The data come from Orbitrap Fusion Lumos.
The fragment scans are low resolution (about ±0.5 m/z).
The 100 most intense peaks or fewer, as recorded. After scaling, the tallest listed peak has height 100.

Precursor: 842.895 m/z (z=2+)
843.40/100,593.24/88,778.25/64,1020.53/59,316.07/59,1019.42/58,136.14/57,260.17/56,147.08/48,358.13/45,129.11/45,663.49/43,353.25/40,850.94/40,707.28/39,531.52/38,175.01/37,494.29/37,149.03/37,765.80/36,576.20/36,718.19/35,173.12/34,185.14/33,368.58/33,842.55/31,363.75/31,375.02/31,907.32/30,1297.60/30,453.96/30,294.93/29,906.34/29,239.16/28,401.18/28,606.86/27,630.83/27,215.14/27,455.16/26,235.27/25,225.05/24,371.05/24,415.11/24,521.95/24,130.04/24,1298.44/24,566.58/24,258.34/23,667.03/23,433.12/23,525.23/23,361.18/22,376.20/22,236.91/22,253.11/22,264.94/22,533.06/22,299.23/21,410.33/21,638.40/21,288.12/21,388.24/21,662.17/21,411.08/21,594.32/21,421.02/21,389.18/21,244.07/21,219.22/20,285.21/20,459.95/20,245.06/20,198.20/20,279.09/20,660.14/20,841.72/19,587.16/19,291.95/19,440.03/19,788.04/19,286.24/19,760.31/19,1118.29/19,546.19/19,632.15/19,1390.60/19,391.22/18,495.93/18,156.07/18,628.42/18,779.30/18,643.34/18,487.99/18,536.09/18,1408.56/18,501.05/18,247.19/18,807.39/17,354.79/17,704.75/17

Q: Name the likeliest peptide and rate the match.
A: MQQYDLQGQPYGTR - strong, 90%; or LT[+79.9663]EQLINAPCM[+15.9949]DIK - very weak, 5%

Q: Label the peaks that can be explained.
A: immonium Y = 136.14; y1 = 175.01; b2 = 260.17; b3-NH3 = 371.05; y8 2+ = 453.96; b4-H2O = 533.06; y5 = 593.24; y5 M+1 = 594.32; y7-H2O = 760.31; y7 = 778.25; b6 = 779.30; y8 = 906.34; b7 = 907.32; y9 = 1019.42; y11 = 1297.60; y11 M+1 = 1298.44; y12-NH3 = 1408.56

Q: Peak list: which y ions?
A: y1, y5, y7, y8, y9 and y11.

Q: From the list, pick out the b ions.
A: b2, b6 and b7.

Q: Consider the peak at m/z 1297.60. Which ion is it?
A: For m/z 1297.60, the assignment is y11: the last 11 residues (YDLQGQPYGTR), charge 1+.